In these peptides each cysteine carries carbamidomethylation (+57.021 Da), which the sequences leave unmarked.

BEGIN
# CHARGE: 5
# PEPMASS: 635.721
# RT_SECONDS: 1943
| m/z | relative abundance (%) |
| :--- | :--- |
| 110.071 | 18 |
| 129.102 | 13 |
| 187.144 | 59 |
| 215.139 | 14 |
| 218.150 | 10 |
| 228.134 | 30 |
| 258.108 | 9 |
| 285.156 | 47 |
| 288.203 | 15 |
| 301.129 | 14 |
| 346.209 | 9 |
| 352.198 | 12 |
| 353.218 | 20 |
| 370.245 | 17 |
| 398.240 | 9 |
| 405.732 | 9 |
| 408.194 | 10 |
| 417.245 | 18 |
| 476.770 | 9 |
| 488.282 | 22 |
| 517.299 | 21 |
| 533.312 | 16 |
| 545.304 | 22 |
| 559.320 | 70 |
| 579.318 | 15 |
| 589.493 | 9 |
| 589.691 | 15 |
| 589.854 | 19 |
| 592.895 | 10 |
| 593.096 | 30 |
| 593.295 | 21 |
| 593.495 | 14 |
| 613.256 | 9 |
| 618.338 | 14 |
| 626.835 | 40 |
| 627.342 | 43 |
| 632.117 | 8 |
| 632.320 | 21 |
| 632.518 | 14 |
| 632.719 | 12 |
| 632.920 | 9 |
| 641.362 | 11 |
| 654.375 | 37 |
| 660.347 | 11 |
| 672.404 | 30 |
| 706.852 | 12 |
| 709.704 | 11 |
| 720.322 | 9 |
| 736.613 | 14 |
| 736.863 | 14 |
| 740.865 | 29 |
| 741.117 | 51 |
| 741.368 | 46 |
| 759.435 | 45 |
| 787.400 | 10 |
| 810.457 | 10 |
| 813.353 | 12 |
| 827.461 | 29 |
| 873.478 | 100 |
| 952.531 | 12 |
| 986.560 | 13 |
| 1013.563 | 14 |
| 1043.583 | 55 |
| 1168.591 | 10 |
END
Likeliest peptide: TIHYYHSFFNEADNKEIIAAHKQELR 0.50; or TIHYYHSFFNEADNKELIAAHKQELR 0.50
The I/L forms fit the peaks equally well.
Annotation (best match):
| m/z | ion |
|---|---|
| 110.07 | imm H |
| 187.14 | a2 |
| 215.14 | b2 |
| 288.20 | y2 |
| 352.20 | b3 |
| 405.73 | y6²⁺ |
| 408.19 | b6²⁺ |
| 417.25 | y3 |
| 476.77 | y8²⁺ |
| 517.30 | y13³⁺ |
| 533.31 | y9²⁺ |
| 545.30 | y4 |
| 579.32 | y15³⁺ |
| 589.85 | y10²⁺ |
| 592.90 | y24⁵⁺ |
| 593.10 | y24⁵⁺ iso1 |
| 593.30 | y24⁵⁺ iso2 |
| 593.50 | y24⁵⁺ iso3 |
| 632.12 | parent-H2O⁵⁺ |
| 632.32 | parent-NH3⁵⁺ |
| 632.52 | parent-NH3⁵⁺ iso1 |
| 632.72 | parent-NH3⁵⁺ iso2 |
| 632.92 | parent-NH3⁵⁺ iso3 |
| 654.38 | y11²⁺ |
| 660.35 | y17³⁺ |
| 720.32 | b11²⁺ |
| 787.40 | y20³⁺ |
| 810.46 | y6 |
| 813.35 | b13²⁺ |
| 952.53 | y8 |
Likely also present: LNGLNSIAAAQAK/2 at m/z 635.86, with y2 218.15, b2 228.13, b3 285.16, y3 346.21, b4 398.24, y5 488.28, y6 559.32, y7 672.40, y8 759.44, y9 873.48, y10 986.56, y11 1043.58

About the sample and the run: organism=Prevotella intermedia ATCC 25611 = DSM 20706. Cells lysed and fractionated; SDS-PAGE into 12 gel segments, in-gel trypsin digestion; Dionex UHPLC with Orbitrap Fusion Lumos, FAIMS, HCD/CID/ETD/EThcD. The sample: strain: ATCC 25611. The digesting enzyme was trypsin. Instrument for these spectra: Orbitrap Fusion Lumos.